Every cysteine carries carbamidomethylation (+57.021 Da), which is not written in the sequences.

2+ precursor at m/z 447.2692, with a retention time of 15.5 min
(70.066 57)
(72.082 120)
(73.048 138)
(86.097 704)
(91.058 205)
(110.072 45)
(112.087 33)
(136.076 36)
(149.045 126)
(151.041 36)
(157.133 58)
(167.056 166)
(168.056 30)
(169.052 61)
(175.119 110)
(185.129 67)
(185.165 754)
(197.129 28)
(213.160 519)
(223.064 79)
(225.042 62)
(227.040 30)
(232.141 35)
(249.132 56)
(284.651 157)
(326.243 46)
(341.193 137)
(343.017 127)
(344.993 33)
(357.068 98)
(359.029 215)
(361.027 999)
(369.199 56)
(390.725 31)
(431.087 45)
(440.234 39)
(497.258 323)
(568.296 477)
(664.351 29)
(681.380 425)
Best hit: IVIAGAHGR (confidence 0.99)
Modified residues: none
Molecular formula: C39H68N14O10
Theoretical neutral mass: 892.5243 Da
Error: -0.5 ppm
Explained intensity: 62%
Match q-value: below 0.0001
Protein's organism: Frankia alni
What each peak is:
(70.066 57) "unassigned"
(72.082 120) "immonium V"
(73.048 138) "unassigned"
(86.097 704) "immonium L/I"
(91.058 205) "unassigned"
(110.072 45) "immonium H"
(112.087 33) "immonium R-NH3"
(136.076 36) "unassigned"
(149.045 126) "unassigned"
(151.041 36) "unassigned"
(157.133 58) "internal IA-CO"
(167.056 166) "unassigned"
(168.056 30) "unassigned"
(169.052 61) "unassigned"
(175.119 110) "y1"
(185.129 67) "internal IA"
(185.165 754) "a2"
(197.129 28) "unassigned"
(213.160 519) "b2"
(223.064 79) "unassigned"
(225.042 62) "unassigned"
(227.040 30) "unassigned"
(232.141 35) "y2"
(249.132 56) "y5++"
(284.651 157) "y6++"
(326.243 46) "b3"
(341.193 137) "y7++"
(343.017 127) "unassigned"
(344.993 33) "unassigned"
(357.068 98) "unassigned"
(359.029 215) "unassigned"
(361.027 999) "unassigned"
(369.199 56) "y3"
(390.725 31) "y8++"
(431.087 45) "unassigned"
(440.234 39) "y4"
(497.258 323) "y5"
(568.296 477) "y6"
(664.351 29) "y7-NH3"
(681.380 425) "y7"

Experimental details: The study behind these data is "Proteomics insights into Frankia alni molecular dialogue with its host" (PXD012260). The material is from Frankia alni ACN14a. Sample conditions: strain: ACN14a. The enzyme used for digestion was trypsin. Instrument for these spectra: Q Exactive.